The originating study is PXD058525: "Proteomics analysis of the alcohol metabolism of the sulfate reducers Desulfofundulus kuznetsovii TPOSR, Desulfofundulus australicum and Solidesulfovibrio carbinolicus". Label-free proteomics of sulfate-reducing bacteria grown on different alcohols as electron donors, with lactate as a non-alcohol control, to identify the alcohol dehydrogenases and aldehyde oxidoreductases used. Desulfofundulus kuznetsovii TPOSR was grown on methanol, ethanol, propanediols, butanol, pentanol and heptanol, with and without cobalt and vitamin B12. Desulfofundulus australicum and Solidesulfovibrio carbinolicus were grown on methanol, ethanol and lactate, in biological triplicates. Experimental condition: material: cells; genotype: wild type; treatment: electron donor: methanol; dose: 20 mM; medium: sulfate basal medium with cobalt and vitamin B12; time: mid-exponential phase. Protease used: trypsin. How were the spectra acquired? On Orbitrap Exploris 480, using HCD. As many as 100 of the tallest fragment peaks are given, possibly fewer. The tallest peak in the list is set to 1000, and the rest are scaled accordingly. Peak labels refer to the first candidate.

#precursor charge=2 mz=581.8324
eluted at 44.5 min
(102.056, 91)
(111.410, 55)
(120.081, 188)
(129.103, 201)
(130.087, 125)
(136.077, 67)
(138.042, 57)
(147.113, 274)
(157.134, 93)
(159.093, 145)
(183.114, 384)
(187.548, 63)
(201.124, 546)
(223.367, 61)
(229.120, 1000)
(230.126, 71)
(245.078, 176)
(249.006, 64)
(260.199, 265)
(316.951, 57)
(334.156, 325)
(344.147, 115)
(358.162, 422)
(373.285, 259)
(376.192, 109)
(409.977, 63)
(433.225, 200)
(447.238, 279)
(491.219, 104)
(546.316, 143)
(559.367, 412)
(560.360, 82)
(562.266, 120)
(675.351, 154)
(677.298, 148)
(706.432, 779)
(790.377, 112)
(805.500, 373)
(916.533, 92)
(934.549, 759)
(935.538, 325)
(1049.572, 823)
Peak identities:
y1: 147.11
y2: 260.20
y3: 373.29
y4: 559.37
y5: 706.43
y6: 805.50
y7: 934.55
y8: 1049.57
b2: 229.12
b3: 358.16
b6: 790.38
y1-H2O: 129.10
y1-NH3: 130.09
y7-H2O: 916.53
a2: 201.12
int(DE): 245.08
int(FW): 334.16
int(DEV): 344.15
int(VFW): 433.23
int(FWL): 447.24
int(DEVF): 491.22
int(EVFW): 562.27
imm(E): 102.06
imm(F): 120.08
imm(W): 159.09
Likeliest peptide: LDEVFWLIK (high)
Modified residues: none
Monoisotopic mass: 1161.6434 Da
Share of listed intensity explained: 80%
Bonds covered: 8 of 8
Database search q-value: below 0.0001
Source protein: Chromosome segregation protein SMC (C3Y92_13550, A0A4V0YR12)
Residues: 346-354
Observed mass: 1161.650 Da
Residues whose order the peaks leave open: none